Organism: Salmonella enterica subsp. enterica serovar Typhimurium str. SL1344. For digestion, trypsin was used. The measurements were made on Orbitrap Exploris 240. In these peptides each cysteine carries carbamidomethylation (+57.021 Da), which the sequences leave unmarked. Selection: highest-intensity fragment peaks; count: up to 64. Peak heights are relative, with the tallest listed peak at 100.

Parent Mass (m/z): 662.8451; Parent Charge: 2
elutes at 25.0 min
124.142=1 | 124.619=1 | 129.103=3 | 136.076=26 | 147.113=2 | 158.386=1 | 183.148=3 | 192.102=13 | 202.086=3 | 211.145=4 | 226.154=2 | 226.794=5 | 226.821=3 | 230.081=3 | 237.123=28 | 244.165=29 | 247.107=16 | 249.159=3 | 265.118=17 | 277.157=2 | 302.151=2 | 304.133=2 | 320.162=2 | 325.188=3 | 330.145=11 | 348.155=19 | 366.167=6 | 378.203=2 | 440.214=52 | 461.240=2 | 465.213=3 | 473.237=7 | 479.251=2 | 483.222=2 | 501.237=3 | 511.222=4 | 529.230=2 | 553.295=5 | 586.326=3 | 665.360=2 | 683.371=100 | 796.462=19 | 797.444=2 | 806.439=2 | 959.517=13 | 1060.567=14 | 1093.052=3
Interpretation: YTTYIPINDPK, 0.99
Modifications: none
Chemical formula: C62H93N13O19
Theoretical neutral mass: 1323.6711 Da
Mass error: +3.5 ppm
Matched intensity: 85%
Backbone bonds with an ion: 8 of 10
Precursor neutral mass: 1323.676 Da
Annotated peaks: [(147.11, "y1"), (244.17, "y2"), (473.24, "y4"), (586.33, "y5"), (683.37, "y6"), (796.46, "y7"), (959.52, "y8"), (1060.57, "y9"), (265.12, "b2"), (366.17, "b3"), (529.23, "b4"), (129.10, "y1-H2O"), (226.15, "y2-H2O"), (665.36, "y6-H2O"), (247.11, "b2-H2O"), (348.16, "b3-H2O"), (511.22, "b4-H2O"), (237.12, "a2"), (501.24, "a4"), (183.15, "int. IP-CO"), (211.15, "int. IP"), (249.16, "int. YI-CO"), (277.16, "int. YI"), (325.19, "int. PIN"), (378.20, "int. TYI"), (440.21, "int. PIND"), (479.25, "int. TTYI"), (136.08, "immonium Y")]